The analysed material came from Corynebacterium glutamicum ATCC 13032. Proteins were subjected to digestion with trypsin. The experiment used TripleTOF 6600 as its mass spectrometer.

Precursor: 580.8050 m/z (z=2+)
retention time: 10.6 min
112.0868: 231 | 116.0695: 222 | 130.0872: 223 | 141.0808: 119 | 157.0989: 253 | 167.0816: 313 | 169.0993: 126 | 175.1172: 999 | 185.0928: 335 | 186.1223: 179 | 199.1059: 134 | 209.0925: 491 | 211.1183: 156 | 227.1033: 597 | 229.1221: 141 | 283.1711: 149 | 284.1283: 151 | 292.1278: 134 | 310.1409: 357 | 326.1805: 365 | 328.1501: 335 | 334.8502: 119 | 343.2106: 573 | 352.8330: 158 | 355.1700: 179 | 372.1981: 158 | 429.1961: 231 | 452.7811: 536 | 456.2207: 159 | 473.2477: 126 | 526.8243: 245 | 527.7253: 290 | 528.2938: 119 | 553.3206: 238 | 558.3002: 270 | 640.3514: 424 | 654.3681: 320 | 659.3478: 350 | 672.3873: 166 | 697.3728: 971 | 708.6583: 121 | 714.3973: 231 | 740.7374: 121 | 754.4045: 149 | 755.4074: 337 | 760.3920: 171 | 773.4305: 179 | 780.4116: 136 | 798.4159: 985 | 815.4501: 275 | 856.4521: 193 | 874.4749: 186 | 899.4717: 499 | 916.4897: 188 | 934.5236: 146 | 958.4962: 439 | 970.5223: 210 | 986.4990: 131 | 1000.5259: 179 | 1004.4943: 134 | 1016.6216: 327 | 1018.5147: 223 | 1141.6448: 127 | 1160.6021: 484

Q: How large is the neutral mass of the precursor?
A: 1159.595 Da [(m/z − 1.00728) × 2].

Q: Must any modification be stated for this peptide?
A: Yes, specifically acetylation on the N-terminus.

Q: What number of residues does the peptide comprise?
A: Length: 11 residues.

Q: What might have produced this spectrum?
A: [Acetyl]-TTTTGSARPAR (confidence 99%)

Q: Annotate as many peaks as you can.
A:
  175.12 y1
  798.42 y8-17
  697.37 y7-17
  227.10 b2-18
  343.21 y3
  899.47 y9-17
  1160.60 prec
  958.50 a10
  640.35 y6-17
  326.18 y3-17
  328.15 b3-18
  815.45 y8
  553.32 y5-17
  429.20 b4-18
  714.40 y7
  112.09 R-17 immonium
  116.07 a1
  916.49 y9
  1000.53 y10-17
  372.20 internal-GSAR
  986.50 b10

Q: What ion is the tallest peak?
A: Ion: y1. m/z: 175.1172. Corresponds to the last residue (R), charge 1+.

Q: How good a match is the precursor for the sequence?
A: theoretical_mz=580.8046; error=+0.8 ppm.

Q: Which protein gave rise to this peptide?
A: assimilatory sulfite reductase (ferredoxin) (Cgl2817, Q8NLW9), residues 2 to 12.